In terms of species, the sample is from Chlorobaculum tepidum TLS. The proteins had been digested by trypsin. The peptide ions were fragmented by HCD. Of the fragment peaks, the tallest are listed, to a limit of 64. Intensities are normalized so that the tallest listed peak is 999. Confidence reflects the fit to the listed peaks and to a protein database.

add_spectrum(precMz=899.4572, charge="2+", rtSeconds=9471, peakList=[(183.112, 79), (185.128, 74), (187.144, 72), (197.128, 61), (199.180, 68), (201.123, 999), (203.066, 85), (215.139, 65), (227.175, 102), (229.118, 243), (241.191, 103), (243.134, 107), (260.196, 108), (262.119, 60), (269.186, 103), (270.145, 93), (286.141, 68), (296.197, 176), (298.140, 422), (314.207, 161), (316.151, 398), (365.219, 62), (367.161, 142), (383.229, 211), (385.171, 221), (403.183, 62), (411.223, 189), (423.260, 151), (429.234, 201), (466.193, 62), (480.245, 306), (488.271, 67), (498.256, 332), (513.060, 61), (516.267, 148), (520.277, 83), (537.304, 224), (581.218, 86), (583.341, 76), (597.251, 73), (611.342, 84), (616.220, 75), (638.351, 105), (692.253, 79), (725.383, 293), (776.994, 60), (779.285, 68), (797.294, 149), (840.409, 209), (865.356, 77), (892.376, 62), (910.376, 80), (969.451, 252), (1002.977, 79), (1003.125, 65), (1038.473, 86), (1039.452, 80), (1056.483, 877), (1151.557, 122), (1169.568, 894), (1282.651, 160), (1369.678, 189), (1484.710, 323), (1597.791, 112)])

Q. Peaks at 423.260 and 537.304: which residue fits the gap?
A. Peak-to-peak difference 114.044; matches asparagine (N), residue mass 114.043.

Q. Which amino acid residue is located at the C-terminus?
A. K = lysine.

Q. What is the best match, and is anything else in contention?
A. SIIDSILSEDSTNYIK
Confidence in the match: 99%

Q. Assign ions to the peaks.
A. 201.12 (b2), 1169.57 (y10), 1056.48 (y9), 298.14 (IDS-H2O internal), 316.15 (IDS internal), 498.26 (b5-H2O), 1484.71 (y13), 725.38 (y6), 969.45 (y8), 229.12 (ID internal), 537.30 (y4), 840.41 (y7), 429.23 (b4), 1369.68 (y12), 411.22 (b4-H2O), 296.20 (b3-H2O), 314.21 (b3), 1282.65 (y11), 423.26 (y3), 516.27 (b5), 1151.56 (y10-H2O), 1597.79 (y14), 260.20 (y2), 638.35 (y5), 227.18 (II internal), 1038.47 (y9-H2O), 203.07 (DS internal), 611.34 (b6-H2O), 520.28 (y4-NH3), 1039.45 (y9-NH3), 183.11 (b2-H2O), 199.18 (II-CO internal), 488.27 (a5), 466.19 (STNY internal)

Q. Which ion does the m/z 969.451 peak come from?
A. At m/z 969.451: y8, corresponding to the last 8 residues (EDSTNYIK), charge 1+.